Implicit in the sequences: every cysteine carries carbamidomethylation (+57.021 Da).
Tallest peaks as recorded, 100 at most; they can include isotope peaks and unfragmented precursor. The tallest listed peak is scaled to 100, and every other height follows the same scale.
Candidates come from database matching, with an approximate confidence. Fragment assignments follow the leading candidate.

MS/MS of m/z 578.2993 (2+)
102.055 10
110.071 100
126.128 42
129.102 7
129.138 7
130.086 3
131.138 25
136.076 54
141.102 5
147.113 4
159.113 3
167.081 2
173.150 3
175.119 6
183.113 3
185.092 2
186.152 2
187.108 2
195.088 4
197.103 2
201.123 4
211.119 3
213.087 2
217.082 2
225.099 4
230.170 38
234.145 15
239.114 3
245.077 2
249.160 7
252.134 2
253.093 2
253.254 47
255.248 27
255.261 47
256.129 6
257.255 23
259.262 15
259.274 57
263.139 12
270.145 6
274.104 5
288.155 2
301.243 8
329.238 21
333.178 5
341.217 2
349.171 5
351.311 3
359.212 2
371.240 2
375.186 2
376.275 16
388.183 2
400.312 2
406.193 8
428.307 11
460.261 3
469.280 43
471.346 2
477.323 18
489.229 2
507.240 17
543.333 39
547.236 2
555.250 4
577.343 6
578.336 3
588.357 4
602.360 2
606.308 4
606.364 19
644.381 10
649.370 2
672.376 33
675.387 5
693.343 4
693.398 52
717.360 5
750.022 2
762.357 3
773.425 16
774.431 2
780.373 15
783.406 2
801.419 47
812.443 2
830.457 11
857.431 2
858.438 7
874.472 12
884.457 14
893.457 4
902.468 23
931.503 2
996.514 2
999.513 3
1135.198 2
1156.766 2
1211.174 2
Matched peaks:
147.113  y1+ +K
234.145  y2+ +S
349.171  y3+ +N(deam)
406.193  y4+ +G
507.240  y5+ +T
606.308  y6+ +V
693.343  y7+ +S
780.373  y8+ +S
893.457  y9+ +I
263.139  b2+ +VY
129.102  y1-H2O+
130.086  y1-NH3+
388.183  y4-H2O+
489.229  y5-H2O+
762.357  y8-H2O+
136.076  immonium Y
Proposed peptide: VYISSVTGN(deam)SK (probable, 90%)
Modifications: deamidation on N9
Molecular formula: C50H82N12O19
Monoisotopic mass: 1154.5819 Da
Error: +1.8 ppm
Explained intensity: 14%
Protein match: SH3 domain-binding glutamic acid-rich protein (MGAL_10B067948, A0A8B6E8T3)
Taxon: Mytilus galloprovincialis
Observed mass: 1154.584 Da

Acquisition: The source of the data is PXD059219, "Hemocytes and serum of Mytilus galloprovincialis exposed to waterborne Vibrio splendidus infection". Organism: Mytilus galloprovincialis. Sample details: run type: fraction series; material: hemocytes; tmt mix: 5 control and 5 Vibrio splendidus infected pools; fraction: high pH fraction 1. The enzyme used for digestion was trypsin. Acquisition instrument: LTQ Orbitrap Elite.